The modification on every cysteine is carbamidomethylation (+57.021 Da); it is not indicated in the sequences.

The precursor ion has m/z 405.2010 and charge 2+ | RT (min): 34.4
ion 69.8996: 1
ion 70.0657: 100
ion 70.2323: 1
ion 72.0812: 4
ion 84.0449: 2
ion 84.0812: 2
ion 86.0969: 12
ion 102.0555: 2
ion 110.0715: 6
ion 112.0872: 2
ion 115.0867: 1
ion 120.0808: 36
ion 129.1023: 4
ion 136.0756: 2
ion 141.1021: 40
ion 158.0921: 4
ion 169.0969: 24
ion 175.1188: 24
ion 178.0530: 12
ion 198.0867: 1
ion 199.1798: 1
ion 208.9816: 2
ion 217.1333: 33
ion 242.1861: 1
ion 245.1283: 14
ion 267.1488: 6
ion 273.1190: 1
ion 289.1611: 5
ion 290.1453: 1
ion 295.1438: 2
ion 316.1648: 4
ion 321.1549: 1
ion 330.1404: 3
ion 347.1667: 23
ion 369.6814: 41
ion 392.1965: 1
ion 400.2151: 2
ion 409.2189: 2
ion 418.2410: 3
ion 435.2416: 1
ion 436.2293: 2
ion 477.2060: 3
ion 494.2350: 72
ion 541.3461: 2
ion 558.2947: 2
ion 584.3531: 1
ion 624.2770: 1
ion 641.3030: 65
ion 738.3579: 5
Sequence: APFFGDR (firm)
Modified residues: none; Calculated mass: 808.3868 Da; Source protein: Chaperonin GroEL (groEL, A0A9R0U687); Location: 276-282; Residues the ladder does not order: none
Explained peaks: 70.0657 (imm P), 112.0872 (imm R-NH3), 120.0808 (imm F), 141.1021 (a2), 158.0921 (y1-NH3), 169.0969 (b2), 175.1188 (y1), 217.1333 (internal PF-CO), 245.1283 (internal PF), 267.1488 (internal FF-CO), 273.1190 (y2-NH3), 290.1453 (y2), 295.1438 (internal FF), 316.1648 (b3), 321.1549 (y5 2+), 330.1404 (y3-NH3), 347.1667 (y3), 369.6814 (y6 2+), 392.1965 (internal PFF), 477.2060 (y4-NH3), 494.2350 (y4), 624.2770 (y5-NH3), 641.3030 (y5), 738.3579 (y6)

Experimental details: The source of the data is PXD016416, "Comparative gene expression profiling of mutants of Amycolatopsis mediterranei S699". Species of origin: Amycolatopsis mediterranei S699. Recorded for this sample: material: cells. The protein sample was treated with trypsin for digestion. Data acquired on Q Exactive.